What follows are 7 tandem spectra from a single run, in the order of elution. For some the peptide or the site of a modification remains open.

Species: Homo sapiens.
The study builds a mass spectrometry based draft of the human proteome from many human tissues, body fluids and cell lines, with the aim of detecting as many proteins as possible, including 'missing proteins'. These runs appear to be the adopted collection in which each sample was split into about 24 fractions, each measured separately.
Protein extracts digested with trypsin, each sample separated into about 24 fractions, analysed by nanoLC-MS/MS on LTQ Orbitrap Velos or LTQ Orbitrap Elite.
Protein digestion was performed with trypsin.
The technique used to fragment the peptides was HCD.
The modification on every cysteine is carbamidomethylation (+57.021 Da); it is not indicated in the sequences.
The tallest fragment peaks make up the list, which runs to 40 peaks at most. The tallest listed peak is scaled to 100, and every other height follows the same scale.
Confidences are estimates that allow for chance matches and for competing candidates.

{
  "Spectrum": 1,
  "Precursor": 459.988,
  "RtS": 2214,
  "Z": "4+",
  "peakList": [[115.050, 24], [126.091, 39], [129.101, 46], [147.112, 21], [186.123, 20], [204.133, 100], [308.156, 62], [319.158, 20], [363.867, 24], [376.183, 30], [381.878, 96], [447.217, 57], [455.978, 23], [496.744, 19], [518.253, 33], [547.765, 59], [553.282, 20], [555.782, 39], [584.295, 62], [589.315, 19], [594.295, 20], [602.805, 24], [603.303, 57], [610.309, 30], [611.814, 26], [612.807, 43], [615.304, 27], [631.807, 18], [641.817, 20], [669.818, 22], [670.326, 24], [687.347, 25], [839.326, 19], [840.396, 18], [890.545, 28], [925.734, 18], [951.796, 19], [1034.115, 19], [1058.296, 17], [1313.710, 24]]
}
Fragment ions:
147.112  y1 +K
204.133  y2 +G
319.158  y3 +D
376.183  y4 +G
447.217  y5 +A
518.253  y6 +A
615.304  y7 +P
308.156  y7++
555.782  y13++
584.295  y14++ +G
612.807  y15++ +G
669.818  y17++ +GG
611.814  b14++
129.101  y1-H2O
186.123  y2-H2O
602.805  b14-H2O++
603.303  b14-NH3++
687.347  b16-NH3++
115.050  int. GG
670.326  y17++ isotope
Proposed sequence: (ac)-KKAEGGGGGGRPGAPAAGDGK
Assignment confidence: 0.98
Could also be: -
PTMs: acetylation on the N-terminus; Molecular formula: C75H125N27O27; Calculated mass: 1835.9238 Da; Explained intensity: 58%; Measured neutral mass: 1835.923 Da

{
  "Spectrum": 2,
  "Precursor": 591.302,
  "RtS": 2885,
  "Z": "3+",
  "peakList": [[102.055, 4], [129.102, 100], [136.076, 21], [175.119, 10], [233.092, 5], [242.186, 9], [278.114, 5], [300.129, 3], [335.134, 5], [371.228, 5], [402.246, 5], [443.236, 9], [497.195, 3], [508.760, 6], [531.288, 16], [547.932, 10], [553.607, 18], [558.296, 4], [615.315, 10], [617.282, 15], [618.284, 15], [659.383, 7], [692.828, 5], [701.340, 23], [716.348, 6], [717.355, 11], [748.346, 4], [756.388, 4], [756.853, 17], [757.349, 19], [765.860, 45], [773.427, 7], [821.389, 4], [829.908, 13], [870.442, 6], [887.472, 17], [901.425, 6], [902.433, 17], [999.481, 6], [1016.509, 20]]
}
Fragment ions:
175.119  y1 +R
402.246  y3 +NL
531.288  y4 +E
659.383  y5 +K
773.427  y6 +N
887.472  y7 +N
1016.509  y8 +E
508.760  y8++
558.296  y9++ +V
615.315  y10++ +N
701.340  y12++ +GD
765.860  y13++ +E
829.908  y14++ +K
553.607  y14+++
242.186  b2 +LK
371.228  b3 +E
756.388  b7
999.481  b9 +EN
870.442  y7-NH3
692.828  y12-NH3++
756.853  y13-H2O++
757.349  y13-NH3++
821.389  y14-NH3++
102.055  immonium E
Proposed sequence: LKEGDNVENNKENLR
Assignment confidence: 0.99
Could also be: -
PTMs: none; Molecular formula: C72H122N24O28; Calculated mass: 1770.8860 Da; Explained intensity: 54%; Measured neutral mass: 1770.884 Da

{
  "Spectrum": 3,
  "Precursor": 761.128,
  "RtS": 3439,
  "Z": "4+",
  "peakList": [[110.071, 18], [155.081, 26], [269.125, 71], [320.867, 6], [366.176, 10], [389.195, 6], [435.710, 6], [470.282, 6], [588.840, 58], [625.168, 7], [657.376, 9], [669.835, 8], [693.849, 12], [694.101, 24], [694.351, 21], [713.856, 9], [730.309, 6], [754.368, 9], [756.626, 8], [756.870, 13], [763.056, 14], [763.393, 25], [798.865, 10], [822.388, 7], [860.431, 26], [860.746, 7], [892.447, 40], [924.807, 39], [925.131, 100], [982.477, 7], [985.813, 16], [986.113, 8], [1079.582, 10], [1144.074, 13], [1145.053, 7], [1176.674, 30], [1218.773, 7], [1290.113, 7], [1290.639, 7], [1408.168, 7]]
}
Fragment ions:
1176.674  y11
588.840  y11++
657.376  y12++ +H
1144.074  y23++
763.056  y23+++
892.447  y27+++
924.807  y28+++ +P
693.849  y28++++
155.081  b2 +PG
269.125  b3 +N
366.176  b4 +P
754.368  b8
756.626  parent-NH3++++
389.195  int. PPGH
110.071  immonium H
694.101  y28++++ isotope
694.351  y28++++ 2nd isotope
756.870  parent-NH3++++ isotope
763.393  y23+++ isotope
Proposed sequence: PGNPPPGHPGGQSSSGTSQHPPSLSPKPPTR as its M+1 isotope
Assignment confidence: 0.60
Could also be: something unlisted (prob. 0.40)
Measured neutral mass: 3040.483 Da (M+1 peak)

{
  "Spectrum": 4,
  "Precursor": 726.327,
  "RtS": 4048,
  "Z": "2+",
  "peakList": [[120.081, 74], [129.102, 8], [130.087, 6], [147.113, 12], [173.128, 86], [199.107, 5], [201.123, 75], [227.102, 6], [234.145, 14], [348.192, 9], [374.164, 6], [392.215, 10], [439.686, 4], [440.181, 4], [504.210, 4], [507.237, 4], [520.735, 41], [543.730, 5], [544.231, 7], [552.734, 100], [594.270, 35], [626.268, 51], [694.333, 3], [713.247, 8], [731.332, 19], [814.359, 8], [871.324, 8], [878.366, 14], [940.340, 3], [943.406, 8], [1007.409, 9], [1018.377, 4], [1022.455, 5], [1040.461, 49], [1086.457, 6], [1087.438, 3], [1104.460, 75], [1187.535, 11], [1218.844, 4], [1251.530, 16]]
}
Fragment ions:
147.113  y1 +K
234.145  y2 +S
392.215  y4 +SA
507.237  y5 +D
594.270  y6 +S
731.332  y7 +H
878.366  y8 +M(ox)
439.686  y8++
1007.409  y9 +E
504.210  y9++
1104.460  y10 +P
552.734  y10++
1251.530  y11 +F
626.268  y11++
201.123  b2 +SI
348.192  b3 +F
129.102  y1-H2O
130.087  y1-NH3
943.406  y9-CH4SO
1040.461  y10-CH4SO
1086.457  y10-H2O
1087.438  y10-NH3
520.735  y10-CH4SO++
543.730  y10-H2O++
1187.535  y11-CH4SO
173.128  a2
199.107  int. PE-CO
227.102  int. PE
120.081  immonium F
544.231  y10-H2O++ isotope
Proposed sequence: SIFPEM(ox)HSDSASK
Assignment confidence: 0.99
Could also be: -
PTMs: oxidation on M6; Molecular formula: C61H94N16O23S; Calculated mass: 1450.6398 Da; Explained intensity: 94%; Measured neutral mass: 1450.639 Da

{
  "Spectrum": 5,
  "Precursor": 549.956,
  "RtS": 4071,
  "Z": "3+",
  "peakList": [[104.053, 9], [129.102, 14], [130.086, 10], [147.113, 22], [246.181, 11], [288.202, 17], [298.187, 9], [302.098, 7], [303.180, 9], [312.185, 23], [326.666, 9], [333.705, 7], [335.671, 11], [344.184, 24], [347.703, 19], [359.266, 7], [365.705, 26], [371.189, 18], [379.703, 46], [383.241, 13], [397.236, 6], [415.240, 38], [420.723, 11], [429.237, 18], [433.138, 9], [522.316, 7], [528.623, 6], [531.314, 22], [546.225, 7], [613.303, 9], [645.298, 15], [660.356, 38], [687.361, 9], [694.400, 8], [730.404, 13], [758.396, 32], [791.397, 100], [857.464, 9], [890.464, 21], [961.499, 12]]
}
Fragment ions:
147.113  y1 +K
246.181  y2 +V
359.266  y3 +L
531.314  y5 +GD
660.356  y6 +E
791.397  y7 +M
890.464  y8 +V
961.499  y9 +A
687.361  b6
344.184  b6++
758.396  b7 +A
379.703  b7++
857.464  b8 +V
429.237  b8++
645.298  b12++
129.102  y1-H2O
130.086  y1-NH3
522.316  b5-H2O
335.671  b6-NH3++
694.400  b7-CH4SO
371.189  b7-NH3++
420.723  b8-NH3++
730.404  a7
528.623  parent-CH4SO+++
302.098  int. EGD
433.138  int. MEGD
104.053  immonium M
Proposed sequence: KRPASM(ox)AVMEGDLVK
Assignment confidence: 0.99
Could also be: -
PTMs: oxidation on M6; Molecular formula: C69H122N20O22S2; Calculated mass: 1646.8484 Da; Explained intensity: 73%; Measured neutral mass: 1646.846 Da

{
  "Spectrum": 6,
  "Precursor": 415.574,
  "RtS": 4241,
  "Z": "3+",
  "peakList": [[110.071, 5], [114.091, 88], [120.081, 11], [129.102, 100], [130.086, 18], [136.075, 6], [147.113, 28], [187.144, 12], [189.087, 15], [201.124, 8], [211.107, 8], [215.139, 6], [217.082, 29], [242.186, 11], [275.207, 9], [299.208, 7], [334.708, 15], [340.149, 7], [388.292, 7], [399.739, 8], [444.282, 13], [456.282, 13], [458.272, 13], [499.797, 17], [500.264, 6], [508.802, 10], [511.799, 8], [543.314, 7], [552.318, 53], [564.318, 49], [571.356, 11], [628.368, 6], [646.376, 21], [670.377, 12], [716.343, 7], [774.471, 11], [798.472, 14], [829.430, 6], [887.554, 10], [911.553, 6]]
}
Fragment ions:
147.113  y1 +K
275.207  y2 +K
388.292  y3 +L
646.376  y5 +EE
774.471  y6 +K
887.554  y7 +L
444.282  y7++
508.802  y8++ +E
552.318  y9++ +S
129.102  y1-H2O
130.086  y1-NH3
628.368  y5-H2O
499.797  y8-H2O++
543.314  y9-H2O++
211.107  b2-H2O
340.149  b3-H2O
114.091  a1
201.124  a2
189.087  int. SE-CO
217.082  int. SE
242.186  int. LK
Proposed sequence: (ac)-VSELKEELKK
Assignment confidence: 0.99
Could also be: -
PTMs: acetylation on the N-terminus; Molecular formula: C55H97N13O19; Calculated mass: 1243.7024 Da; Explained intensity: 69%; Measured neutral mass: 1243.700 Da

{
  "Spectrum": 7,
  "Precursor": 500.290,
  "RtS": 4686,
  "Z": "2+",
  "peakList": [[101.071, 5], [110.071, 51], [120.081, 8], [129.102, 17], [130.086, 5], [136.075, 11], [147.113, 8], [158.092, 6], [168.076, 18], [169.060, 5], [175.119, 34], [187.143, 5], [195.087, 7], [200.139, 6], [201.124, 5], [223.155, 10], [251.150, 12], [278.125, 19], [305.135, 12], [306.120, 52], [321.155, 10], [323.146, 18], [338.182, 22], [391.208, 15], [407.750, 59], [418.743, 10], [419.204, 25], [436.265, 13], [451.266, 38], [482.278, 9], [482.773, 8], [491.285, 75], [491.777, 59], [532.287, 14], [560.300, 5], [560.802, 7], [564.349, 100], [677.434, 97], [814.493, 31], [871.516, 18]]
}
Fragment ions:
175.119  y1 +R
338.182  y2 +Y
451.266  y3 +L
564.349  y4 +L
677.434  y5 +L
814.493  y6 +H
407.750  y6++
871.516  y7 +G
436.265  y7++
323.146  b3 +QGH
321.155  y2-NH3
168.076  b2-H2O
169.060  b2-NH3
305.135  b3-H2O
306.120  b3-NH3
419.204  b4-NH3
532.287  b5-NH3
101.071  a1
158.092  a2
491.285  parent-H2O++
491.777  parent-NH3++
195.087  int. GH
223.155  int. HL-CO
251.150  int. HL
110.071  immonium H
136.075  immonium Y
Proposed sequence: QGHLLLYR
Assignment confidence: 0.99
Could also be: -
PTMs: none; Molecular formula: C46H74N14O11; Calculated mass: 998.5661 Da; Explained intensity: 86%; Measured neutral mass: 998.565 Da